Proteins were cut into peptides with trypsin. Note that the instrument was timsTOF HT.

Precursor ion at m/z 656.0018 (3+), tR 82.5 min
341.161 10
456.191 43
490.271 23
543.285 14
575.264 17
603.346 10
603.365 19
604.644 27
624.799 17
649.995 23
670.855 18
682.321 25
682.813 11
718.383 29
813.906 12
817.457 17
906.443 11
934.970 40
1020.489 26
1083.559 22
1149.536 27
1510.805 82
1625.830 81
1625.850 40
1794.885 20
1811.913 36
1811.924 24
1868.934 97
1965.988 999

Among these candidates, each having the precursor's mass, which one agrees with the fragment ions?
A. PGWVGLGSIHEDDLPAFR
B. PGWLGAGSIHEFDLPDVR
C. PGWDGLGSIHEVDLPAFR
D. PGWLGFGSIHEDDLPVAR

C - PGWDGLGSIHEVDLPAFR. The b and y ions that match come to 11 for A, 6 for B, 18 for C and 6 for D.

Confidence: 0.99
Fragment assignments: {"b_3": 341.16, "b_4": 456.19, "y_4": 490.27, "b_11^2": 575.26, "y_5": 603.37, "y_16^3": 604.64, "b_12^2": 624.80, "precursor-H2O^3": 650.00, "y_12^2": 670.86, "b_13^2": 682.32, "y_6": 718.38, "b_16-H2O^2": 813.91, "y_7": 817.46, "y_17^2": 934.97, "b_10": 1020.49, "y_9": 1083.56, "b_11": 1149.54, "y_14": 1510.81, "y_15": 1625.83, "y_16-NH3": 1794.89, "y_16": 1811.91, "y_17": 1868.93, "precursor": 1965.99}